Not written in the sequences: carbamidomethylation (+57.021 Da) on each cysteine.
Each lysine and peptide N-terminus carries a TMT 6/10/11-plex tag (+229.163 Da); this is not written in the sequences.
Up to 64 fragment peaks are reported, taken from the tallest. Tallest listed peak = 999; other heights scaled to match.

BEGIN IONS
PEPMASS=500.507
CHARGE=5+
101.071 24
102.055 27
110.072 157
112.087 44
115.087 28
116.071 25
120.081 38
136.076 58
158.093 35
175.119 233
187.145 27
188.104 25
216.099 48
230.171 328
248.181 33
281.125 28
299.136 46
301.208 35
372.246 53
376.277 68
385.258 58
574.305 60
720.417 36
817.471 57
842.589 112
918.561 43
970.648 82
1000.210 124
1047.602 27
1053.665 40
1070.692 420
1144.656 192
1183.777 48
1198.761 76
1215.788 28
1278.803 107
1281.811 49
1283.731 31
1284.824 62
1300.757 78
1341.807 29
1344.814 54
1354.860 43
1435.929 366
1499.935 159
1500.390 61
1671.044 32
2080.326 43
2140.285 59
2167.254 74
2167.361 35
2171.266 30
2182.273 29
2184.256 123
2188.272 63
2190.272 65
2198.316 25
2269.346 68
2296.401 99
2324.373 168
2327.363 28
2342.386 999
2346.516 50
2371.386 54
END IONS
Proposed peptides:
* AALKQLDRPEKGLSER | 99%
Elemental formula: C101[13C]12H195N28[15N]3O31
Calculated mass: 2497.4949 Da
Intensity explained: 25%
Cleavages seen: 9 of 15
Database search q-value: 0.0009
Protein: Chromodomain-helicase-DNA-binding protein 1 (CHD1, O14646)
Organism: Homo sapiens
Explained peaks: 230.171 [whole tag], 175.119 [y1], 1144.656 [y8], 842.589 [b4], 970.648 [b5], 1300.757 [y9], 1198.761 [b7], 372.246 [b2], 112.087 [imm(R-17)], 1354.860 [b8], 918.561 [y6], 158.093 [y1-17], 301.208 [b1], 1283.731 [y9-17], 1047.602 [y7], 102.055 [imm(E)], 2198.316 [y15], 101.071 [imm(Q)]

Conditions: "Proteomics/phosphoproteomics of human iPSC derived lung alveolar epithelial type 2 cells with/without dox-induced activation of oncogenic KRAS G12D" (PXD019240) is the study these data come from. Species sampled: Homo sapiens. Sample details: strain: iPSC line with NKX2-1 GFP and SFTPC tdTomato reporters; material: iPSC-derived alveolar epithelial type 2 cells; genotype: doxycycline-inducible KRAS G12D in AAVS1; extract: whole proteome; tmt mix: doxycycline vs vehicle. Proteins were digested with trypsin. Run on Q Exactive HF-X. Processing: isotope clusters collapsed and converted to charge 1; other peaks left as measured.